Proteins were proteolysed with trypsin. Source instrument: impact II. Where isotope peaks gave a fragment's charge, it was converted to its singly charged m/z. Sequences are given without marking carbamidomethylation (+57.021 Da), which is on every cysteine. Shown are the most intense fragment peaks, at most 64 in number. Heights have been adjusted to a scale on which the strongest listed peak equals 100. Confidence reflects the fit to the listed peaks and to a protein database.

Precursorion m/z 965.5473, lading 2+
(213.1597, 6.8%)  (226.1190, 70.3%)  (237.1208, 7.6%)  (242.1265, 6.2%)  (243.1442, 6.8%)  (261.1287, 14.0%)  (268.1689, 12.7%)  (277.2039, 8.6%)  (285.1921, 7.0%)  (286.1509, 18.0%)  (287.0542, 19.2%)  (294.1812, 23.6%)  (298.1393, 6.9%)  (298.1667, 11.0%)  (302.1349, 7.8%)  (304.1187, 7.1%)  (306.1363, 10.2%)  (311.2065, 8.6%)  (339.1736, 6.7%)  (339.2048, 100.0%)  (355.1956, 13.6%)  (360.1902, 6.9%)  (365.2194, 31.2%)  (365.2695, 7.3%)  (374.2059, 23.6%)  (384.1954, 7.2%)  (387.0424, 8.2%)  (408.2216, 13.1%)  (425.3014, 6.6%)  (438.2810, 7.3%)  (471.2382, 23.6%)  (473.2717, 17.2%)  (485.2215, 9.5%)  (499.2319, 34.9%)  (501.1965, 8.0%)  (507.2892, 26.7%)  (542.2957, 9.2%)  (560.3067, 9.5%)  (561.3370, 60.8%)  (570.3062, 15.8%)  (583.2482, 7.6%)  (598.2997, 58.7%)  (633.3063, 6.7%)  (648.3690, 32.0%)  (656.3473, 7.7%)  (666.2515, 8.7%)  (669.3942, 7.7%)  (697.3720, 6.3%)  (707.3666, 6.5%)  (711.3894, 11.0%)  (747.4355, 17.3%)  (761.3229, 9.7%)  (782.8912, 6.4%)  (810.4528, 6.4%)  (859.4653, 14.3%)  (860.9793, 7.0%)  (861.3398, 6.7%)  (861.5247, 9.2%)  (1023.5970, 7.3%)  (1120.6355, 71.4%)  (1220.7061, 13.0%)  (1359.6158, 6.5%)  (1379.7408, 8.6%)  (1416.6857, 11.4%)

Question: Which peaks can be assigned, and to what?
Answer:
y2	294.1812
y3	365.2194
y5	561.3370
y6	648.3690
y7	747.4355
y9	1023.5970
y10	1120.6355
y12	1379.7408
y15 2+	859.4653
b2	213.1597
b6	711.3894
b7	810.4528
int(LPQ)	339.2048
int(SPVA)	355.1956
int(VPY)	360.1902
int(PYL)	374.2059
int(VPYL)	473.2717
int(PQLC)	499.2319
int(PYLVS)	560.3067
int(PQLCV)	598.2997

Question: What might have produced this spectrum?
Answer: {"VLPQLCVPYLVSPVAFK": "very high"}